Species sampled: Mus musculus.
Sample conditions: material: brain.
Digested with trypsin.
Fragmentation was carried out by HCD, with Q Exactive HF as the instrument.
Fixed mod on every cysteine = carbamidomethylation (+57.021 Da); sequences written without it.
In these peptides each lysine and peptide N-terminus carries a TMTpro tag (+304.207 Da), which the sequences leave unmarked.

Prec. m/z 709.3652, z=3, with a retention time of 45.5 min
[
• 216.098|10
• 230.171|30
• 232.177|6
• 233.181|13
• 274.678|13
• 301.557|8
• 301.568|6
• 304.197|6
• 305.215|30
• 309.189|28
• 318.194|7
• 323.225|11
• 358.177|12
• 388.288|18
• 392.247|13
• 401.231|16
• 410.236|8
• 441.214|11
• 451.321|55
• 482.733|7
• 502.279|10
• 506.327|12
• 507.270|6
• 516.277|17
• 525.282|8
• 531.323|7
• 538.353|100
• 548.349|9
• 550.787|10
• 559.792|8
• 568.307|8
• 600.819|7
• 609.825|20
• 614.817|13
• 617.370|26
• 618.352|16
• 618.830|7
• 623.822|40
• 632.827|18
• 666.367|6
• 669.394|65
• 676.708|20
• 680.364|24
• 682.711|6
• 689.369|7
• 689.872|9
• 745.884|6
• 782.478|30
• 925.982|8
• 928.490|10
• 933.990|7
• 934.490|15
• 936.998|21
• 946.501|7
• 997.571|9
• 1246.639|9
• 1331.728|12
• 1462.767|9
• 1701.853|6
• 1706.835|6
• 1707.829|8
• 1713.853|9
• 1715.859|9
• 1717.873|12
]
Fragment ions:
y1: 451.32
y2: 538.35
y3: 669.39
y4: 782.48
y6: 997.57
b1: 392.25
b2: 548.35
b2^2: 274.68
b3^2: 358.18
b2-NH3: 531.32
b3-H3PO4: 617.37
b3-H3PO4^2: 309.19
b5-H3PO4^2: 401.23
b5-H2O^2: 441.21
b7-H3PO4^2: 516.28
b8-H3PO4^2: 559.79
b9-H3PO4: 1246.64
b9-H3PO4^2: 623.82
b10-H3PO4^2: 680.36
b11-H3PO4^2: 745.88
parent-H3PO4^3: 676.71
int(SQ): 216.10
cleaved tag: 305.22
Likeliest peptide: SRS(ph)PSTESQLMSK [moderate, 75%]; alternatively SRSPS(ph)TESQLMSK [very low, 15%]
The peaks do not settle the modification site.
Source protein: Beta-adducin (Add2, Q9QYB8); Location: 528-540